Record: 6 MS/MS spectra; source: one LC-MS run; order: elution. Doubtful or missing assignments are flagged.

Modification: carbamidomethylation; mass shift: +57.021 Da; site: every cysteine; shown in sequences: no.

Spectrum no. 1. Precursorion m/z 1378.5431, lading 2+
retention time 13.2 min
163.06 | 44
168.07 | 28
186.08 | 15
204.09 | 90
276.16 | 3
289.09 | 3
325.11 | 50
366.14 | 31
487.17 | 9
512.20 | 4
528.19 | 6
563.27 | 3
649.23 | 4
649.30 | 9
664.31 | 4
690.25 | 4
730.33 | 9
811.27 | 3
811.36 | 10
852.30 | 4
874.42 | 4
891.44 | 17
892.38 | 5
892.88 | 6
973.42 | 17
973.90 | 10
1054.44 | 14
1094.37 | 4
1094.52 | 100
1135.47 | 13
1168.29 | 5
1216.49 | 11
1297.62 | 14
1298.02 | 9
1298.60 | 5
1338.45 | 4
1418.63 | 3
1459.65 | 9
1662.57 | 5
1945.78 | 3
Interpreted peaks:
| m/z | ion |
|---|---|
| 1094.52 | Y1 |
| 204.09 | oxonium HexNAc |
| 366.14 | oxonium HexHexNAc |
| 168.07 | oxonium HexNAc-2H2O |
| 891.44 | Y0 |
| 186.08 | oxonium HexNAc-H2O |
| 1297.62 | Y2 |
| 811.36 | Y4++ |
| 649.30 | Y2++ |
| 730.33 | Y3++ |
| 1459.65 | Y3 |
| 892.88 | Y5++ isotope |
| 528.19 | oxonium Hex2HexNAc |
| 892.38 | Y5++ |
| 664.31 | y6 |
| 276.16 | y2 |
| 563.27 | y5 |
Interpretation: INTTADEK with an N-glycan of about 1865 Da, composition not settled
P(correct): 0.90
Other contenders: none

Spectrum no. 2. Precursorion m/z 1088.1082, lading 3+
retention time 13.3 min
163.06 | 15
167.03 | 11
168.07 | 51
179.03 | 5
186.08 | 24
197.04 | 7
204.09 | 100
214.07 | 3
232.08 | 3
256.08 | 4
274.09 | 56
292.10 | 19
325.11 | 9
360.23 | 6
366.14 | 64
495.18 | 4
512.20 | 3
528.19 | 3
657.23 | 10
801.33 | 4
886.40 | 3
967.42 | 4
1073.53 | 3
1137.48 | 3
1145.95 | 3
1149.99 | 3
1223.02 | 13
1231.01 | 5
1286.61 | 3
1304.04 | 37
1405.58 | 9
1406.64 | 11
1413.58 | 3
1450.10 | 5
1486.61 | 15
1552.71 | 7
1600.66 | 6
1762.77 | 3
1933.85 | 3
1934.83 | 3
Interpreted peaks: no assignments
Interpretation: no confident match

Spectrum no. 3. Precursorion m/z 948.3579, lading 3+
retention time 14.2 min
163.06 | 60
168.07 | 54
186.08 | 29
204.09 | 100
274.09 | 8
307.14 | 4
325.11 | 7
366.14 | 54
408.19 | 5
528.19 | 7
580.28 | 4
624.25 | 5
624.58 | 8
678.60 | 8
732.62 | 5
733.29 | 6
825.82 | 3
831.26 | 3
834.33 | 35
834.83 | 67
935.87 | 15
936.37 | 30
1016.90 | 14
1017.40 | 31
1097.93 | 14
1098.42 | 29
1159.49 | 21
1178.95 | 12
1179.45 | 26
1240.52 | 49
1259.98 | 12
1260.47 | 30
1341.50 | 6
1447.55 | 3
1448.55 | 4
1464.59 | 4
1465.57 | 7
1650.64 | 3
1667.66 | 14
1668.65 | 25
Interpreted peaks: no assignments
Interpretation: none found

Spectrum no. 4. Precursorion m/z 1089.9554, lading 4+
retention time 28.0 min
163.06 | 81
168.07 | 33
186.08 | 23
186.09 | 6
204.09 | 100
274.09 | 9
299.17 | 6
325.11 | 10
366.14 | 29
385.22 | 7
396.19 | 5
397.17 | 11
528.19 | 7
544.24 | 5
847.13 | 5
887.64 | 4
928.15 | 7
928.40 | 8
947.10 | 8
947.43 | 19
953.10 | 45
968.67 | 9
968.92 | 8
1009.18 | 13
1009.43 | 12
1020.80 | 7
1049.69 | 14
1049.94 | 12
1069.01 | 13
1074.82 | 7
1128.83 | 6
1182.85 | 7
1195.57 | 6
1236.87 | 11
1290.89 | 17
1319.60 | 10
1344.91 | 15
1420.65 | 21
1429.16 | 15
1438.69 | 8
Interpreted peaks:
| m/z | ion |
|---|---|
| 204.09 | oxonium HexNAc |
| 953.10 | Y1+++ |
| 168.07 | oxonium HexNAc-2H2O |
| 366.14 | oxonium HexHexNAc |
| 186.08 | oxonium HexNAc-H2O |
| 1429.16 | Y1++ |
| 397.17 | b4-NH3 |
| 1438.69 | y13 |
| 528.19 | oxonium Hex2HexNAc |
| 1020.80 | Y2+++ |
| 1182.85 | Y5+++ |
| 385.22 | y3 |
| 1074.82 | Y3+++ |
| 299.17 | b3 |
| 186.09 | b2 |
| 1195.57 | y10 |
| 1128.83 | Y4+++ |
| 544.24 | b5-NH3 |
| 396.19 | b4-H2O |
Interpretation: QGIDFCPGQNVSGVTTHNLEDHTK carrying about 1703 Da of N-glycan of unsettled composition
P(correct): 0.90
Other contenders: none

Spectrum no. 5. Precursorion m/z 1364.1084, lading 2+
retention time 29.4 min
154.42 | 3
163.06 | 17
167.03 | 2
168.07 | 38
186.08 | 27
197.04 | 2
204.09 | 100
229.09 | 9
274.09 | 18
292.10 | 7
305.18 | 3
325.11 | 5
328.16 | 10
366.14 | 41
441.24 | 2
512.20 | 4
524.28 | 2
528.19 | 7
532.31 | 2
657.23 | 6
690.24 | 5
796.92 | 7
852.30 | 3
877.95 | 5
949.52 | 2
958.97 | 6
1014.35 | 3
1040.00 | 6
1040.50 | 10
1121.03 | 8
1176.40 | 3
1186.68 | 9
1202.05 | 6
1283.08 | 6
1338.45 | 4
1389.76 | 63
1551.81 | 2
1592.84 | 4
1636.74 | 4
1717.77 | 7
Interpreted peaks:
| m/z | ion |
|---|---|
| 204.09 | oxonium HexNAc |
| 1389.76 | Y1 |
| 366.14 | oxonium HexHexNAc |
| 168.07 | oxonium HexNAc-2H2O |
| 186.08 | oxonium HexNAc-H2O |
| 328.16 | b3 |
| 1040.50 | Y5++ isotope |
| 1186.68 | Y0 |
| 229.09 | b2 |
| 796.92 | Y2++ |
| 528.19 | oxonium Hex2HexNAc |
| 1040.00 | Y5++ |
| 958.97 | Y4++ |
| 877.95 | Y3++ |
| 1592.84 | Y2 |
| 305.18 | y3 |
| 441.24 | b4 |
| 524.28 | b5-H2O |
| 532.31 | y5 |
Interpretation: NNVITLNITGK, glycosylated (about 1541 Da of glycan, composition uncertain)
P(correct): 0.90
Other contenders: none

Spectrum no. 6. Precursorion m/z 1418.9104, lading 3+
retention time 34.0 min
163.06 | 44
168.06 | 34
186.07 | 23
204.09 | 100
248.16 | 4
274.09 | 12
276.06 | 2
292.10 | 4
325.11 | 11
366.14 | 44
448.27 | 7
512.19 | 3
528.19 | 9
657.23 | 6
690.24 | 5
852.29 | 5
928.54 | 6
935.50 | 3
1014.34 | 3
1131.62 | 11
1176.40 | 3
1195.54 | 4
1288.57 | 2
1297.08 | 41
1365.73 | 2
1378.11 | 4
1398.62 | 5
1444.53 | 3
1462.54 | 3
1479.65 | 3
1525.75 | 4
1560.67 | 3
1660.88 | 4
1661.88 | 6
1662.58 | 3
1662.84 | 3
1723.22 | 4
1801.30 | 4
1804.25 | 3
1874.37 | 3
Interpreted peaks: no assignments
Interpretation: not identified

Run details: Tissue samples come in paired C and N pieces from nine donors (G2–G10), possibly cancer and adjacent normal tissue. Plasma and RB samples were processed in triplicate with additional pretreatment variants (SMSC, RPR). Digestion protease: trypsin. Fragmented using HCD.